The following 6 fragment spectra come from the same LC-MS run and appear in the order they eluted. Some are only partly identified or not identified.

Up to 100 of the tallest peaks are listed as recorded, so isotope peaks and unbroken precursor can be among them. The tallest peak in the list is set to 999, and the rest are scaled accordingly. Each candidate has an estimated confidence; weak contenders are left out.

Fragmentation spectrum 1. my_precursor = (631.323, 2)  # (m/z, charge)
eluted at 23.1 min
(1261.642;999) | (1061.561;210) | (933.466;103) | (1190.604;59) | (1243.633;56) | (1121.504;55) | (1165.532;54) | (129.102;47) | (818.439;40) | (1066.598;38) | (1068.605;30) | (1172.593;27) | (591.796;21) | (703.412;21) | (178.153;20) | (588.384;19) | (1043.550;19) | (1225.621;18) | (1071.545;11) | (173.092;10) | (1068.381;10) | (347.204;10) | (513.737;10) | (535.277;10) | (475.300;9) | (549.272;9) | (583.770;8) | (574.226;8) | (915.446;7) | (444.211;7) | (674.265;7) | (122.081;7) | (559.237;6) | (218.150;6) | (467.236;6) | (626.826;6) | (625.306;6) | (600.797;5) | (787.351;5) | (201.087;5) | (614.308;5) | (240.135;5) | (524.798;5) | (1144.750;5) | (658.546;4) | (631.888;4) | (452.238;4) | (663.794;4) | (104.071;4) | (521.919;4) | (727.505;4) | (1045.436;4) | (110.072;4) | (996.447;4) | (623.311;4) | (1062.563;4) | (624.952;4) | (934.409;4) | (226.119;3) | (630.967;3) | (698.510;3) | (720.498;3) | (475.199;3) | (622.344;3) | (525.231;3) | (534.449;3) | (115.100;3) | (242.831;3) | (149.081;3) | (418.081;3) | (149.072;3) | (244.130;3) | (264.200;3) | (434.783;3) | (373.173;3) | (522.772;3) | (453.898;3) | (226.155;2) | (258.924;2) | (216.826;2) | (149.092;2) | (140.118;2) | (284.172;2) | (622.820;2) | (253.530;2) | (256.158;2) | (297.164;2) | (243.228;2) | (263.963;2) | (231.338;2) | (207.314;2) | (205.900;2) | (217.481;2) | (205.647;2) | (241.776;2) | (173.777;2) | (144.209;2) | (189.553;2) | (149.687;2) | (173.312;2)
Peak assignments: 347.20 = y3 +RTA, 475.30 = y4 +K, 588.38 = y5 +L, 703.41 = y6 +D, 818.44 = y7 +D, 933.47 = y8 +D, 467.24 = y8++, 1061.56 = y9 +K, 1190.60 = y10 +E, 201.09 = b2 +AE, 444.21 = b4 +KD, 559.24 = b5 +D, 674.27 = b6 +D, 787.35 = b7 +L, 915.45 = b8 +K, 1071.55 = b9 +R, 1172.59 = b10 +T, 1043.55 = y9-H2O, 522.77 = y9-NH3++, 173.09 = a2, 1261.64 = precursor, 373.17 = int(EKD), 1062.56 = y9 isotope
Candidates, best first:
1) AEKDDDLKRTA: 0.99

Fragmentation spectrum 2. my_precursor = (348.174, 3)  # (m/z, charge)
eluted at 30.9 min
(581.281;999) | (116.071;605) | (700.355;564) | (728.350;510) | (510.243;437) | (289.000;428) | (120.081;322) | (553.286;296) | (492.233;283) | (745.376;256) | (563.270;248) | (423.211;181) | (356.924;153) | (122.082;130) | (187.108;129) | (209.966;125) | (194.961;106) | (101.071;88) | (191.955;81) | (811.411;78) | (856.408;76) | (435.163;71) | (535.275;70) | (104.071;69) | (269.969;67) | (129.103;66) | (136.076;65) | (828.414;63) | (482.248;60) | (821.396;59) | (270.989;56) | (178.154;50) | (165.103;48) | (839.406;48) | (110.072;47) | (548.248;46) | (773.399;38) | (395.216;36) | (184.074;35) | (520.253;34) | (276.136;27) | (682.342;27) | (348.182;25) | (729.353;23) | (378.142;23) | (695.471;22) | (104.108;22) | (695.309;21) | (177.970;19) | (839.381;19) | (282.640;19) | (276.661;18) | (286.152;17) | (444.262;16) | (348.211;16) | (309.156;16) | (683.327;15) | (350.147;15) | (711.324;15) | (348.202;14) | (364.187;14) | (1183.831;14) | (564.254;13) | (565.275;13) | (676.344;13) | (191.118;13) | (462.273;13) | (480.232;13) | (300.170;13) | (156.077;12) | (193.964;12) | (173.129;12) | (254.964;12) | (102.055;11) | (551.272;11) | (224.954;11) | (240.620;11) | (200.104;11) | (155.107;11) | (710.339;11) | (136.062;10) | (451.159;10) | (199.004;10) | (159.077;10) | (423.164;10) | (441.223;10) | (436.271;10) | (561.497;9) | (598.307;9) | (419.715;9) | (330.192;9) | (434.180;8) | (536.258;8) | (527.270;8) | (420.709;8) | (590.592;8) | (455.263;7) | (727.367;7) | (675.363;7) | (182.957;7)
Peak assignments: 116.07 = y1 +P, 187.11 = y2 +A, 286.15 = b2 +RE, 423.21 = b3 +H, 510.24 = b4 +S, 581.28 = b5 +A, 728.35 = b6 +F, 856.41 = b7 +Q, 492.23 = b4-H2O, 563.27 = b5-H2O, 564.25 = b5-NH3, 710.34 = b6-H2O, 711.32 = b6-NH3, 839.38 = b7-NH3, 395.22 = a3, 482.25 = a4, 553.29 = a5, 700.36 = a6, 828.41 = a7, 159.08 = int(SA), 200.10 = int(QA), 276.14 = int(FQ), 101.07 = imm. Q, 102.06 = imm. E, 110.07 = imm. H, 120.08 = imm. F, 729.35 = b6 isotope
Candidates, best first:
1) REHSAFQAP: 0.99

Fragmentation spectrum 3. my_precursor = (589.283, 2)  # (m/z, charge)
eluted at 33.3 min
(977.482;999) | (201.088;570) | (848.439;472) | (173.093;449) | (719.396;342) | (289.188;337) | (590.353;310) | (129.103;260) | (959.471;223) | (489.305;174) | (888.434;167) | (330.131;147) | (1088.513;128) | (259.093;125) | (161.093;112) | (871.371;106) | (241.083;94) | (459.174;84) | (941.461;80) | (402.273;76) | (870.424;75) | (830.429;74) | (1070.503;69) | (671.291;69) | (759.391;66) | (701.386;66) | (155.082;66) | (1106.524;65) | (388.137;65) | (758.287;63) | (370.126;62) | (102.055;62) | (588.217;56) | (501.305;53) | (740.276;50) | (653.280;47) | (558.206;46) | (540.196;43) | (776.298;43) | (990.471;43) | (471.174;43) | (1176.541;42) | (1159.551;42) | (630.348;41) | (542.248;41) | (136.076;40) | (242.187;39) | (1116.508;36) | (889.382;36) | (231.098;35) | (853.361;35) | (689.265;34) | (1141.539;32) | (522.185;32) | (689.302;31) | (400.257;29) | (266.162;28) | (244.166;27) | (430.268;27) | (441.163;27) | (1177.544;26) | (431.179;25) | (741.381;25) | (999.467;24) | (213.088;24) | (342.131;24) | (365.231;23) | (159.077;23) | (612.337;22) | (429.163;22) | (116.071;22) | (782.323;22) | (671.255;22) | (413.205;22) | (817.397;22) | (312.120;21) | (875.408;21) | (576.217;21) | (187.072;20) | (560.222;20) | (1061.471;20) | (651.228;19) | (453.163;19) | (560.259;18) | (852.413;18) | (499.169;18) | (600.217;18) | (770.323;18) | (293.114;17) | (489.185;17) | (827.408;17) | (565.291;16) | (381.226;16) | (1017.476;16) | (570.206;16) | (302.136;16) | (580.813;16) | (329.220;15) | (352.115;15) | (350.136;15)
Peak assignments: 161.09 = y2 +AA, 289.19 = y3 +K, 402.27 = y4 +I, 489.31 = y5 +S, 719.40 = y7 +ET, 848.44 = y8 +E, 977.48 = y9 +E, 1106.52 = y10 +E, 201.09 = b2 +AE, 330.13 = b3 +E, 459.17 = b4 +E, 689.27 = b6 +ET, 776.30 = b7 +S, 889.38 = b8 +I, 1017.48 = b9 +K, 1088.51 = b10 +A, 701.39 = y7-H2O, 830.43 = y8-H2O, 959.47 = y9-H2O, 312.12 = b3-H2O, 441.16 = b4-H2O, 570.21 = b5-H2O, 671.26 = b6-H2O, 758.29 = b7-H2O, 871.37 = b8-H2O, 999.47 = b9-H2O, 1070.50 = b10-H2O, 173.09 = a2, 302.14 = a3, 431.18 = a4, 213.09 = int(ET-H2O), 231.10 = int(ET), 241.08 = int(EE-H2O), 242.19 = int(IK), 259.09 = int(EE), 329.22 = int(SIK), 370.13 = int(EEE-H2O), 388.14 = int(EEE), 400.26 = int(SIKA), 430.27 = int(TSIK), 489.19 = int(EEET), 102.06 = imm. E
Candidates, best first:
1) AEEEETSIKAA: 0.99

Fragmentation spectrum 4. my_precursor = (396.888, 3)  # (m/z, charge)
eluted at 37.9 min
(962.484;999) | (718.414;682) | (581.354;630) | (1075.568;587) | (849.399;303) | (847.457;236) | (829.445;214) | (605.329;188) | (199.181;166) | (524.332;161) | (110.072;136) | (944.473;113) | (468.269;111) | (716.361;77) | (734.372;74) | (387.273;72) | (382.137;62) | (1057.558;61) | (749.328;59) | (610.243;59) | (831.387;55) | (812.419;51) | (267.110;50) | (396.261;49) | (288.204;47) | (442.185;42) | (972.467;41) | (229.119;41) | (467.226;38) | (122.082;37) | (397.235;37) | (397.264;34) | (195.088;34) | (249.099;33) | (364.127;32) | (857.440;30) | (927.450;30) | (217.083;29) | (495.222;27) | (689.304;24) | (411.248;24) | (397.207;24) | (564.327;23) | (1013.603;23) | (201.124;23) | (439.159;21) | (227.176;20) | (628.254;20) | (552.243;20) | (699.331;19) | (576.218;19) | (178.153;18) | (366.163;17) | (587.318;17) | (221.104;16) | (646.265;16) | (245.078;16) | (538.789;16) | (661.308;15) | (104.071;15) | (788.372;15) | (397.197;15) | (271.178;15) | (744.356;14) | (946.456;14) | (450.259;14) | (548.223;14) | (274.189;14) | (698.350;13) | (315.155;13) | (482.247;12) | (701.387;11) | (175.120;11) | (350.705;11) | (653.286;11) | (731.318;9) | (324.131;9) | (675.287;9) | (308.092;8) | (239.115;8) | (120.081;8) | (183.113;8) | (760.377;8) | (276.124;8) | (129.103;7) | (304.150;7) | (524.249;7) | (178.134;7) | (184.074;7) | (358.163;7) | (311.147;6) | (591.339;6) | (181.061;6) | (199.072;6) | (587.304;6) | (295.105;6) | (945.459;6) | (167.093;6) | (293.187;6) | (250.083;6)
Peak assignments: 288.20 = y2 +RI, 387.27 = y3 +V, 524.33 = y4 +H, 581.35 = y5 +G, 718.41 = y6 +H, 847.46 = y7 +E, 962.48 = y8 +D, 1075.57 = y9 +L, 227.18 = b2 +LL, 1057.56 = b9, 271.18 = y2-NH3, 564.33 = y5-NH3, 701.39 = y6-NH3, 829.45 = y7-H2O, 944.47 = y8-H2O, 945.46 = y8-NH3, 199.18 = a2, 167.09 = int(HG-CO), 195.09 = int(HG), 201.12 = int(LD-CO), 217.08 = int(DE-CO), 229.12 = int(LD), 239.12 = int(EH-CO), 245.08 = int(DE), 249.10 = int(EH-H2O), 267.11 = int(EH), 324.13 = int(EHG), 358.16 = int(LDE), 364.13 = int(DEH-H2O), 382.14 = int(DEH), 439.16 = int(DEHG), 450.26 = int(GHVR), 495.22 = int(LDEH), 110.07 = imm. H
Candidates, best first:
1) LLDEHGHVRI: 0.65
2) ILLDEHGHVR: 0.20
The fragments do not clearly separate these candidates.

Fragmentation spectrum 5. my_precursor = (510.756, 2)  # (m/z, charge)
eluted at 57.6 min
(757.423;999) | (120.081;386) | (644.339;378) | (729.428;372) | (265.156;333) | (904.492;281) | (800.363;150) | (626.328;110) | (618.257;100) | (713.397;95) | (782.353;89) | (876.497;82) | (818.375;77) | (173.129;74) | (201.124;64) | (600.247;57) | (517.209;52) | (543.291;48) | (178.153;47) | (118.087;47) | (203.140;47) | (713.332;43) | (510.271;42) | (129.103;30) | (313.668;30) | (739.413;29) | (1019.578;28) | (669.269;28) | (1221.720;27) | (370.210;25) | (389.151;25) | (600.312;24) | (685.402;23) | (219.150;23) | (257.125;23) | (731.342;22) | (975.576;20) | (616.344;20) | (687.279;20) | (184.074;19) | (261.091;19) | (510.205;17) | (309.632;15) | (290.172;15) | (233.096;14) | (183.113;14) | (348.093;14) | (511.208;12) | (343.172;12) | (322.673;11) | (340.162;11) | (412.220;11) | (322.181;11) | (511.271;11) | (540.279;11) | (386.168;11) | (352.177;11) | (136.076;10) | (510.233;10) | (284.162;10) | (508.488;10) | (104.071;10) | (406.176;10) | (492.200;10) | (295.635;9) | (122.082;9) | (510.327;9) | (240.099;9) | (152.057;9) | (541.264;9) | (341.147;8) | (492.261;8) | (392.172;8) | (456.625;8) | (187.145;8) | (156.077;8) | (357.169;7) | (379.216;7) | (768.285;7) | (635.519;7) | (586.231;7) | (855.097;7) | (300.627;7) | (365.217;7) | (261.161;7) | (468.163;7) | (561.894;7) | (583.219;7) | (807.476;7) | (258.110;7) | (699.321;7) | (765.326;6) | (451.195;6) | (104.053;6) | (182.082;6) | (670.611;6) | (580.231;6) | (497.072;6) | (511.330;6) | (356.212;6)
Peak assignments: 203.14 = y2 +IA, 290.17 = y3 +S, 261.09 = b2 +ME, 389.15 = b3 +Q, 517.21 = b4 +Q, 618.26 = b5 +T, 731.34 = b6 +L, 818.38 = b7 +S, 600.25 = b5-H2O, 713.33 = b6-H2O, 800.36 = b7-H2O, 233.10 = a2, 104.05 = imm. M
Candidates, best first:
1) MEQQTLSIA: 0.45
2) MEQQTISIA: 0.45
I/L variants: identical fragment masses.

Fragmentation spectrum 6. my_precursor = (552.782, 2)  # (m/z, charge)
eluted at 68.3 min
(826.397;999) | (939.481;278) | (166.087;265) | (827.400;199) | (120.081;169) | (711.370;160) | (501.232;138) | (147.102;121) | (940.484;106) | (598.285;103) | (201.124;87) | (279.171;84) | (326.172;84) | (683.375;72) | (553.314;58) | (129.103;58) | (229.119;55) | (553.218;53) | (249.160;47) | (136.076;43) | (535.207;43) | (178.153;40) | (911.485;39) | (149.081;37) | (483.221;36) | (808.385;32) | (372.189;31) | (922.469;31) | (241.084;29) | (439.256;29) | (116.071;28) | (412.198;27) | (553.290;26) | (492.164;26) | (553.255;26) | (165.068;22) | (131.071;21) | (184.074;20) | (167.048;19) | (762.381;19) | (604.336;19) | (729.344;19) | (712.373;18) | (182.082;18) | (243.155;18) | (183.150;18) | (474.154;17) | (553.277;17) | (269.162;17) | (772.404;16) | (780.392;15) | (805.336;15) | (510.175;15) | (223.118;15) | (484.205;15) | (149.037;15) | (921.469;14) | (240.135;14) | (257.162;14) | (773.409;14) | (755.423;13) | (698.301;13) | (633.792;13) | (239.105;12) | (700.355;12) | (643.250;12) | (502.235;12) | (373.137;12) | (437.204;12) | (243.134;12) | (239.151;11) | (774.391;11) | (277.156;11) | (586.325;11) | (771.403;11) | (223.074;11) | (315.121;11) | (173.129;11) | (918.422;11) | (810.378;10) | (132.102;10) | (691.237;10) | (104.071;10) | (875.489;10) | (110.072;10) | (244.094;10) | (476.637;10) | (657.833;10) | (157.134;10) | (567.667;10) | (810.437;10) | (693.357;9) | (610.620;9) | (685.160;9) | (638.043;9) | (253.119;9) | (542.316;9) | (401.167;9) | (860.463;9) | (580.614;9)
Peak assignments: 166.09 = y1 +F, 279.17 = y2 +L, 604.34 = y5 +PID, 257.16 = b2 +KQ, 372.19 = b3 +D, 501.23 = b4 +E, 598.29 = b5 +P, 711.37 = b6 +I, 826.40 = b7 +D, 939.48 = b8 +L, 586.33 = y5-H2O, 239.15 = b2-H2O, 240.14 = b2-NH3, 483.22 = b4-H2O, 484.21 = b4-NH3, 693.36 = b6-H2O, 808.39 = b7-H2O, 921.47 = b8-H2O, 683.38 = a6, 911.49 = a8, 201.12 = int(ID-CO), 229.12 = int(ID), 244.09 = int(QD), 326.17 = int(PID), 373.14 = int(QDE), 439.26 = int(PIDL), 120.08 = imm. F, 502.24 = b4 isotope, 712.37 = b6 isotope, 827.40 = b7 isotope, 940.48 = b8 isotope
Candidates, best first:
1) KQDEPIDLF: 0.99

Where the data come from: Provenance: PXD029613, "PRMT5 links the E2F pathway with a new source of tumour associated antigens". The sample was sourced from Homo sapiens. The analysis was done without digesting the sample with a protease. MS/MS acquired on Orbitrap Fusion Lumos.